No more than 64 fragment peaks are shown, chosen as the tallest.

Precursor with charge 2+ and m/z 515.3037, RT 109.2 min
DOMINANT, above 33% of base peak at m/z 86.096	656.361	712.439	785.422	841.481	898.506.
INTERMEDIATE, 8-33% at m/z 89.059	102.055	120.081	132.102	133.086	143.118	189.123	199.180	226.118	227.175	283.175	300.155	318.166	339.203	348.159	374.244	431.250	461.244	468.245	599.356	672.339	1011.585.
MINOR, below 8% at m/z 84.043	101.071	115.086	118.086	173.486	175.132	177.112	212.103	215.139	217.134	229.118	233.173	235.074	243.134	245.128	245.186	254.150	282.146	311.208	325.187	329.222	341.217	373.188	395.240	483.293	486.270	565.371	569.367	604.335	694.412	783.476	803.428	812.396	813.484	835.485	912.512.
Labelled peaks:
y1+ 132.102
y2+ 189.123
y3+ 318.166
y4+ 431.250
y6+ 656.361
y7+ 803.428
b2+ 227.175
b3+ 374.244
b5+ 599.356
b6+ 712.439
b7+ 841.481
b8+ 898.506
y3-H2O+ 300.155
y7-H2O+ 785.422
a2+ 199.180
a7+ 813.484
internal-IE-CO 215.139
internal-FP-CO 217.134
internal-PQ 226.118
internal-IE 243.134
internal-FP 245.128
internal-PQI 339.203
internal-FPQ 373.188
internal-PQIE 468.245
internal-LFPQ 486.270
imm E-H2O 84.043
imm L/I 86.096
imm Q 101.071
imm E 102.055
imm F 120.081
Best hit: LLFPQIEGI
Match confidence: 99%
Alternative assignments: none close
PTMs: none
Formula: C50H80N10O13
Calculated monoisotopic mass: 1028.5906 Da
Matched intensity: 72%
Cleavages seen: 6 of 8

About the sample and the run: The sample is from Homo sapiens. Experimental condition: run type: fraction series; strain: SK-N-MC expressing HLA-A*02:01; material: cells; health: Ewing sarcoma; treatment: untreated; extract: HLA class I peptides (bb7.2 immunoprecipitation); fraction: 1. Digestion enzyme: none used. Instrument = Orbitrap Fusion.